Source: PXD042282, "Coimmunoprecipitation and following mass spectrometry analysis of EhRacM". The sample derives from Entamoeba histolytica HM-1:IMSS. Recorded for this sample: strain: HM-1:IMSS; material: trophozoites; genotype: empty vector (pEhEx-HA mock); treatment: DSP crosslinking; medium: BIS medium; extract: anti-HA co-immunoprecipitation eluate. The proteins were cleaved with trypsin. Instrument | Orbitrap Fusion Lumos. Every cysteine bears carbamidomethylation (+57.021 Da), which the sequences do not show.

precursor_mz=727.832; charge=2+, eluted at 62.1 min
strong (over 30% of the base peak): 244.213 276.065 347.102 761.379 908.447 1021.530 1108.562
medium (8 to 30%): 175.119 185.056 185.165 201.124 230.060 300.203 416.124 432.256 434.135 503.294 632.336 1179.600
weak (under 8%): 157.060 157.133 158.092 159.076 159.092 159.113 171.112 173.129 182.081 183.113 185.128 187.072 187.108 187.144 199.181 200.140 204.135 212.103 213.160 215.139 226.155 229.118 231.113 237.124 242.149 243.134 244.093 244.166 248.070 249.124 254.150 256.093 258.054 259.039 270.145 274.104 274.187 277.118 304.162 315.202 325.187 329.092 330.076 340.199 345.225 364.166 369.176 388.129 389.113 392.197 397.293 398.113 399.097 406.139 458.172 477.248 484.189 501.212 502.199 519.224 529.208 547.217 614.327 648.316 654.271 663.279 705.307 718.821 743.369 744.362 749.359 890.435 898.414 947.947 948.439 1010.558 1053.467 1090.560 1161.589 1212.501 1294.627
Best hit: CDASLFEEASAVR (99%)
Chemical formula: C60H95N17O23S; Calculated mass: 1453.6507 Da; Matched intensity: 67%; Bonds covered: 12 of 12; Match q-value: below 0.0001; Source protein: Diaphanous protein, homolog 1, putative (EHI_118260, C4LZ08); Neutral mass: 1453.649 Da
Peak labels:
175.12 y1
274.19 y2
345.23 y3
432.26 y4
503.29 y5
632.34 y6
761.38 y7
908.45 y8
1021.53 y9
1108.56 y10
1179.60 y11
1294.63 y12
276.07 b2
347.10 b3
434.14 b4
547.22 b5
158.09 y1-NH3
614.33 y6-H2O
743.37 y7-H2O
890.44 y8-H2O
1090.56 y10-H2O
1161.59 y11-H2O
258.05 b2-H2O
329.09 b3-H2O
416.12 b4-H2O
529.21 b5-H2O
248.07 a2
406.14 a4
519.22 a5
718.82 parent-H2O 2+
159.08 internal AS
171.11 internal AV
173.13 internal SL-CO
183.11 internal SL-H2O
187.07 internal DA
201.12 internal SL
249.12 internal FE-CO
256.09 internal DAS-H2O
274.10 internal DAS
277.12 internal FE